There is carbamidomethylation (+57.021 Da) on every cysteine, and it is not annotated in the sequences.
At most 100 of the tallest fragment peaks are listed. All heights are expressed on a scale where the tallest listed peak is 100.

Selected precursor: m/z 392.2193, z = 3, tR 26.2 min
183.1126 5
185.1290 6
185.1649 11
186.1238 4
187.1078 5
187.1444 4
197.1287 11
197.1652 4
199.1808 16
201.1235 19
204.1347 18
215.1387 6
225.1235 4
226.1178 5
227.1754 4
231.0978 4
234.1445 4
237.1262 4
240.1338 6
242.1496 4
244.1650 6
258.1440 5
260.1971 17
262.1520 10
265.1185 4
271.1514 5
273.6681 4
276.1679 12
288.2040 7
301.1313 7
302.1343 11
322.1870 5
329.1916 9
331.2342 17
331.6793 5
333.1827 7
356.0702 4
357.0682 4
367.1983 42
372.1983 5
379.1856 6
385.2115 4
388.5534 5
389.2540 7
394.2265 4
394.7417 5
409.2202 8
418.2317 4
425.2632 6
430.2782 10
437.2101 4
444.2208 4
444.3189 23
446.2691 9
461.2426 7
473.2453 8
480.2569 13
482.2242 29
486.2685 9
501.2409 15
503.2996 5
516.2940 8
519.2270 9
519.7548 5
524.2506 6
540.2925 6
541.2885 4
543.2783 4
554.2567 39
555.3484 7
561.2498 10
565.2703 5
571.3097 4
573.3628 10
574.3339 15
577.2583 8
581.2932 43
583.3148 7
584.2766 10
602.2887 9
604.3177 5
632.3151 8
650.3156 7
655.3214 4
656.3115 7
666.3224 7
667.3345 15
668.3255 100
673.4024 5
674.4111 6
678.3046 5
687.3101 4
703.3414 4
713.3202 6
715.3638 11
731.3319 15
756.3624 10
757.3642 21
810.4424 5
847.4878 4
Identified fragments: 260.1971 (y2+) | 331.2342 (y3+) | 444.3189 (y4+) | 573.3628 (y5+) | 674.4111 (y6+) | 271.1514 (b3+) | 372.1983 (b4+) | 501.2409 (b5+) | 602.2887 (b6+) | 731.3319 (b7+) | 555.3484 (y5-H2O+) | 329.1916 (y6-NH3++) | 584.2766 (b6-H2O+) | 713.3202 (b7-H2O+) | 473.2453 (a5+) | 703.3414 (a7+)
Sequences that fit:
* GGRTETELALK (confidence 0.99)
Modifications: none
Precursor mass error: +0.6 ppm
Share of listed intensity explained: 17%
Protein match: von Willebrand factor A domain-containing protein 2 (VWA2, Q5GFL6)
Organism: Homo sapiens
Measured neutral mass: 1173.636 Da
Residues the ladder does not order: G1-R3, L10-K11

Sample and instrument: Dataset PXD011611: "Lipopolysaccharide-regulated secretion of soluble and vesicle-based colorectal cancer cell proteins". Sampled organism(s): Homo sapiens. Six colorectal cancer cell lines were exposed to lipopolysaccharide or left untreated to mimic perioperative bacterial product exposure. Their secretomes were split into soluble and extracellular vesicle fractions and profiled by label-free proteomics. Sample details: health: colorectal cancer. Proteins were digested with trypsin. Spectra from Q Exactive, fragmentation method HCD.